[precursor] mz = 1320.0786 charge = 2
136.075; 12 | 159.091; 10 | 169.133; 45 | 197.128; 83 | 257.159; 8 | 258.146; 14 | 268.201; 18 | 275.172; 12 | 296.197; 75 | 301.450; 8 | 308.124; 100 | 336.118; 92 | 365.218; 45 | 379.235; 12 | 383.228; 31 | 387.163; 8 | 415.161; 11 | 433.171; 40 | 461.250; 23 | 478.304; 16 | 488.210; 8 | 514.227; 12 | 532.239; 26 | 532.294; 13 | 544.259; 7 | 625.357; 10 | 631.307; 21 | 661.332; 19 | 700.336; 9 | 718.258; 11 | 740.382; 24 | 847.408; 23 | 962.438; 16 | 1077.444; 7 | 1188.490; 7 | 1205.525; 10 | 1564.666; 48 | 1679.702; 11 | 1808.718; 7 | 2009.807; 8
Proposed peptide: [Carbamidomethyl]-DYPVVSIEDPFDQDDWEAWQK
Match probability: 55%
Also possible: D[Carbamidomethyl]YPVVSIEDPFDQDDWEAWQK (15%)
Explained peaks (best match): {"immonium Y": 136.075, "immonium W": 159.091, "int(PV-CO)": 169.133, "int(PV)": 197.128, "y2-H2O": 257.159, "y2-NH3": 258.146, "y2": 275.172, "int(PVV)": 296.197, "a2": 308.124, "b2": 336.118, "int(PVVS)": 383.228, "int(WEA)": 387.163, "b3-H2O": 415.161, "b3": 433.171, "y3": 461.250, "int(PFDQ)": 488.210, "b4-H2O": 514.227, "b4": 532.239, "y4": 532.294, "int(PVVSIE)": 625.357, "b5": 631.307, "y5": 661.332, "b6-H2O": 700.336, "y6": 847.408, "y7": 962.438, "y8": 1077.444, "y9-NH3": 1188.490, "y9": 1205.525, "y12": 1564.666, "y13": 1679.702, "y14": 1808.718}

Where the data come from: Organism: Equus caballus. The study examines how the proteome and transcriptome of the equine embryo change during maternal recognition of pregnancy. Embryos were collected by uterine flushing from mares on days 10 to 13 after ovulation, and proteins were compared mainly between small (≤5 mm) and large (≥7 mm) embryos. Recorded for this sample: material: embryo (conceptus). The protease used was trypsin. Instrument = Q Exactive HF; fragmentation = HCD.